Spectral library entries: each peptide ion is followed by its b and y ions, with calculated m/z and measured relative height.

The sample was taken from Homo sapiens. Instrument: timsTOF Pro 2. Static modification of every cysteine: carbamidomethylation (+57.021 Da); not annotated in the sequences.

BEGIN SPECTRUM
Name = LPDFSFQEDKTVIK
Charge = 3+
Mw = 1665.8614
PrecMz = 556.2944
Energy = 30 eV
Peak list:
460.31/0.62 (y4)
480.77/0.51 (y8 2+)
560.27/0.62 (b5)
588.41/0.29 (y5)
671.36/0.65 (y11 2+)
703.43/0.20 (y6)
728.87/0.83 (y12 2+)
760.89/1.00 (b13 2+)
777.40/0.50 (y13 2+)
960.54/0.16 (y8)
1107.60/0.42 (y9)
END SPECTRUM

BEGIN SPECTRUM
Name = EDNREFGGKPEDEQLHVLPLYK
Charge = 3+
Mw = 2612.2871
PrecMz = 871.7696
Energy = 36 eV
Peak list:
310.18/0.88 (y2)
520.31/0.92 (y4)
633.40/0.48 (y5)
790.92/0.87 (y13 2+)
791.33/0.77 (b6)
816.35/0.43 (b14 2+)
869.52/0.41 (y7)
872.89/0.66 (b15 2+)
905.37/0.38 (b8)
941.42/0.65 (b16 2+)
1033.47/0.33 (b9)
1047.50/0.87 (b18 2+)
1152.57/1.00 (b20 2+)
END SPECTRUM

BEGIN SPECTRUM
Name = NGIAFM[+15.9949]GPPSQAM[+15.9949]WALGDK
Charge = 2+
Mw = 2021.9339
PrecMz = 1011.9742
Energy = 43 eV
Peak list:
285.16/0.52 (b3)
319.16/0.67 (y3)
356.19/0.75 (b4)
432.25/0.57 (y4)
503.26/0.53 (b5)
503.28/0.71 (y5)
650.30/0.40 (b6)
689.36/1.00 (y6)
707.32/0.63 (b7)
804.37/0.39 (b8)
836.40/0.39 (y7)
907.43/0.44 (y8)
1035.49/0.29 (y9)
1219.58/0.15 (y11)
1316.63/0.45 (y12)
1373.65/0.32 (y13)
END SPECTRUM

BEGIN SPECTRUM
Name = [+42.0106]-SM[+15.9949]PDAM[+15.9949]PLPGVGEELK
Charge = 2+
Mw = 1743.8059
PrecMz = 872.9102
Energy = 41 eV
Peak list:
389.24/0.46 (y3)
489.16/0.57 (b4)
518.28/0.64 (y4)
560.20/0.50 (b5)
575.30/0.60 (y5)
674.37/1.00 (y6)
707.24/0.79 (b6)
731.39/0.37 (y7)
804.29/0.27 (b7)
828.45/0.58 (y8)
917.37/0.45 (b8)
1038.58/0.97 (y10)
END SPECTRUM

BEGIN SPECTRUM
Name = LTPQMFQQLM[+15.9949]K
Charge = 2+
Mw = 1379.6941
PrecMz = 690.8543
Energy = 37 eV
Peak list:
294.15/1.00 (y2)
440.25/0.79 (b4)
535.29/0.50 (y4)
663.35/0.76 (y5)
810.42/0.79 (y6)
846.42/0.83 (b7)
941.46/0.97 (y7)
1166.57/0.46 (y9)
END SPECTRUM

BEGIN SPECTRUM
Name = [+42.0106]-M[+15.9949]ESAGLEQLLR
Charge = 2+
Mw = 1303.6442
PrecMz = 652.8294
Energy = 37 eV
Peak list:
319.10/0.45 (b2)
406.13/0.34 (b3)
477.16/0.57 (b4)
529.35/0.40 (y4)
534.19/0.41 (b5)
647.27/0.28 (b6)
658.39/0.49 (y5)
771.47/0.16 (y6)
828.49/1.00 (y7)
899.53/0.51 (y8)
986.56/0.65 (y9)
1017.46/0.56 (b9)
1115.61/0.28 (y10)
END SPECTRUM

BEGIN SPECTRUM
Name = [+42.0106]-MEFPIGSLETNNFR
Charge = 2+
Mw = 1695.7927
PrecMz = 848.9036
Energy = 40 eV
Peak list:
450.17/0.69 (b3)
547.22/0.81 (b4)
660.31/0.43 (b5)
1037.50/1.00 (y9)
1150.59/0.53 (y10)
1247.64/0.54 (y11)
END SPECTRUM

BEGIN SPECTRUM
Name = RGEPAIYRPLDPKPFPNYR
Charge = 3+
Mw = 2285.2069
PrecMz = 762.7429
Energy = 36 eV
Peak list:
338.18/0.51 (y2)
472.26/0.56 (b8 2+)
509.78/0.15 (y8 2+)
624.35/0.42 (b6)
634.84/0.87 (b11 2+)
672.36/0.53 (y11 2+)
683.37/0.48 (b12 2+)
869.48/1.00 (b15 2+)
921.49/0.24 (y7)
1018.55/0.50 (y8)
1133.57/0.26 (y9)
1343.71/0.10 (y11)
END SPECTRUM

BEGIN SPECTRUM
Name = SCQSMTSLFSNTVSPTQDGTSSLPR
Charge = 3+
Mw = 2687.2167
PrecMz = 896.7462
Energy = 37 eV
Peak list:
248.07/0.85 (b2)
376.13/0.75 (b3)
463.16/0.49 (b4)
472.29/0.54 (y4)
480.74/0.21 (y9 2+)
559.32/0.47 (y5)
579.79/1.00 (y11 2+)
594.20/0.58 (b5)
623.31/0.82 (y12 2+)
660.37/0.74 (y6)
672.84/0.71 (y13 2+)
695.25/0.37 (b6)
717.39/0.44 (y7)
780.39/0.79 (y15 2+)
782.28/0.48 (b7)
823.90/0.55 (y16 2+)
832.42/0.57 (y8)
895.36/0.62 (b8)
897.44/0.82 (y17 2+)
960.47/0.64 (y9)
1042.43/0.41 (b9)
1048.02/0.86 (y20 2+)
1061.52/0.16 (y10)
1129.47/0.60 (b10)
1157.06/0.55 (y22 2+)
1158.57/0.44 (y11)
1243.51/0.26 (b11)
1245.61/0.38 (y12)
1443.62/0.33 (b13)
END SPECTRUM

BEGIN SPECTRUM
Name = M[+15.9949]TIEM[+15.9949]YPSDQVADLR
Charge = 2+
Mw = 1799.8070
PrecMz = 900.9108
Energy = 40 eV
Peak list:
288.20/0.32 (y2)
362.17/1.00 (b3)
491.22/0.41 (b4)
701.39/0.55 (y6)
801.32/0.51 (b6)
816.42/0.75 (y7)
903.45/0.60 (y8)
1000.51/0.26 (y9)
1163.57/0.53 (y10)
END SPECTRUM